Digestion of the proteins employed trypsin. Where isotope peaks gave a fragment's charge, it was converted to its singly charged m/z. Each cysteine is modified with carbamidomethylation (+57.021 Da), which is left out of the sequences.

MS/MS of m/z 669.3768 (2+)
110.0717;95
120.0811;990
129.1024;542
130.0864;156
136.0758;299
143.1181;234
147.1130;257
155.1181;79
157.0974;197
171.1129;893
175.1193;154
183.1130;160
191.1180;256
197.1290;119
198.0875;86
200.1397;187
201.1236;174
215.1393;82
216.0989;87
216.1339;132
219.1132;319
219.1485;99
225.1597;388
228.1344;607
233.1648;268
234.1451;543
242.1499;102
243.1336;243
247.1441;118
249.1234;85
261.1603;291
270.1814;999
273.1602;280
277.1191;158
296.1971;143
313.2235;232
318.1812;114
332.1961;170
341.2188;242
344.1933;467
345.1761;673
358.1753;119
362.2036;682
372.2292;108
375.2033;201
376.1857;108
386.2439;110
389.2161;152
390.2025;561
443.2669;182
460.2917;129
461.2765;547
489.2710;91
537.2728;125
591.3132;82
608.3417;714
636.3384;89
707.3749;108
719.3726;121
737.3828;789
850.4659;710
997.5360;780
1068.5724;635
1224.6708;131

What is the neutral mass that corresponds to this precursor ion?
1336.739 Da; that is (m/z − 1.00728) times 2.

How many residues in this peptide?
Peptide length = 12 residues.

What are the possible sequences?
LGVAFLEFVQSK, probability 0.99

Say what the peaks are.
120.0811 = immonium F | 129.1024 = y1-H2O | 130.0864 = y1-NH3 | 143.1181 = a2 | 147.1130 = y1 | 157.0974 = int GV | 171.1129 = b2 | 191.1180 = int AF-CO | 198.0875 = int QS-H2O | 200.1397 = int VQ-CO | 215.1393 = int LE-CO | 216.0989 = int QS | 216.1339 = y2-H2O | 219.1132 = int AF | 219.1485 = int FV-CO | 228.1344 = int VQ | 233.1648 = int FL-CO | 234.1451 = y2 | 243.1336 = int LE | 247.1441 = int FV | 249.1234 = int EF-CO | 261.1603 = int FL | 270.1814 = b3 | 277.1191 = int EF | 313.2235 = a4 | 318.1812 = int VAF | 332.1961 = int AFL | 341.2188 = b4 | 344.1933 = y3-H2O | 345.1761 = y3-NH3 | 358.1753 = int EFV-H2O | 362.2036 = y3 | 375.2033 = int FVQ | 376.1857 = int EFV | 390.2025 = int FLE | 461.2765 = y4 | 489.2710 = int LEFV | 537.2728 = int FLEF | 591.3132 = y5-NH3 | 608.3417 = y5 | 719.3726 = y6-H2O | 737.3828 = y6 | 850.4659 = y7 | 997.5360 = y8 | 1068.5724 = y9 | 1224.6708 = y11

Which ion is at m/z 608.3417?
You are looking at y5 at m/z 608.3417, which corresponds to the last 5 residues (FVQSK), charge 1+.

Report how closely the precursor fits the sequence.
m/z (calc) = 669.3768; error = 0.0 ppm.